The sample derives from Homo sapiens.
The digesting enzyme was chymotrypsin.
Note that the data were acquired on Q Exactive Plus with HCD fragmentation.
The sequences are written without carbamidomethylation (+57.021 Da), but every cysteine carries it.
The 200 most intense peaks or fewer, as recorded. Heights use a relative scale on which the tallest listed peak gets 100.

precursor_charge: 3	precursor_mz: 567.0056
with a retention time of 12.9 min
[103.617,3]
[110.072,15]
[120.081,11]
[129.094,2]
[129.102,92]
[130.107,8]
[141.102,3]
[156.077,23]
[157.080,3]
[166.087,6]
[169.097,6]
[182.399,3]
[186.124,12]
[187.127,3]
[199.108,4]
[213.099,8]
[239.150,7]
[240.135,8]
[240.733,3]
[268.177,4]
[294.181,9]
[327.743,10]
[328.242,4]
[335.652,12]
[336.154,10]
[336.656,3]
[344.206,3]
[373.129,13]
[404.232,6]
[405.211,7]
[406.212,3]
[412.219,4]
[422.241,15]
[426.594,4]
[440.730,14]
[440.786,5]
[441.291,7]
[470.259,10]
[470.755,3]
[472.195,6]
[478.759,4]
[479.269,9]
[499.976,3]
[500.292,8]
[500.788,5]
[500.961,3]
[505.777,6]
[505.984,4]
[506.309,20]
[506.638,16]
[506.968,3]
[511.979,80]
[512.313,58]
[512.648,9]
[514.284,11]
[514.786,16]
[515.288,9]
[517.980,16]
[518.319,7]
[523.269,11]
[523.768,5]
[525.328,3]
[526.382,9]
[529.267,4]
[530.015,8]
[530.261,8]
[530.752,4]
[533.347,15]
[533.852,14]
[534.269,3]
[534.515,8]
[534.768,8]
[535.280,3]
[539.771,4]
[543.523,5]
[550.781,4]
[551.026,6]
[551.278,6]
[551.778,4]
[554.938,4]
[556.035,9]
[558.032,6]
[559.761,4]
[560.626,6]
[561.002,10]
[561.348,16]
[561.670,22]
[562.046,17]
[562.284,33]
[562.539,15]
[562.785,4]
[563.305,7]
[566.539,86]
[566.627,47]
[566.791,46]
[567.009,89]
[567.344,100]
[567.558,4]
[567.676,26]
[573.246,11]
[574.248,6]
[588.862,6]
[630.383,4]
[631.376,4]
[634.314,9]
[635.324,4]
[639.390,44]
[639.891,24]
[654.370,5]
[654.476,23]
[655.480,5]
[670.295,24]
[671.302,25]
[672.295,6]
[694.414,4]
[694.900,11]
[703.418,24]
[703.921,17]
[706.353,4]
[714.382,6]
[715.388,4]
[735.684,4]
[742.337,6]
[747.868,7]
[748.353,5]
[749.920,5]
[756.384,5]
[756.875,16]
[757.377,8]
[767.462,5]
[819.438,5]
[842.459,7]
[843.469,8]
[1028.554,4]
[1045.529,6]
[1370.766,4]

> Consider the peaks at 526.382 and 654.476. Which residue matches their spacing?
Observed 128.094, residue mass 128.095, matched to lysine (K).

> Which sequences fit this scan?
KRIKKPEGKPDQKF (prob. 99%)

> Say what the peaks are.
y1 166.087
y2 294.181
y3 422.241
y5 634.314
y7 819.438
y9 1045.529
y9^2 523.269
b4 526.382
b5 654.476
b5^2 327.743
b7^2 440.786
b9^2 533.347
b11^2 639.390
b12^2 703.418
b13^2 767.462
y3-H2O 404.232
y3-NH3 405.211
b2-NH3 268.177
b11-H2O^2 630.383
b12-H2O^2 694.414
b12-NH3^2 694.900
prec-H2O^3 561.002
prec^3 567.009
int(KPEG) 412.219
immonium F 120.081
y3-NH3 isotope 406.212
y9^2 isotope 523.768
b9^2 isotope 533.852
prec^3 isotope 567.344
prec^3 2nd isotope 567.676
b11^2 isotope 639.891
b5 isotope 655.480
b12^2 isotope 703.921

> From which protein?
Matrin-3 (MATR3, P43243), residues 475 to 488.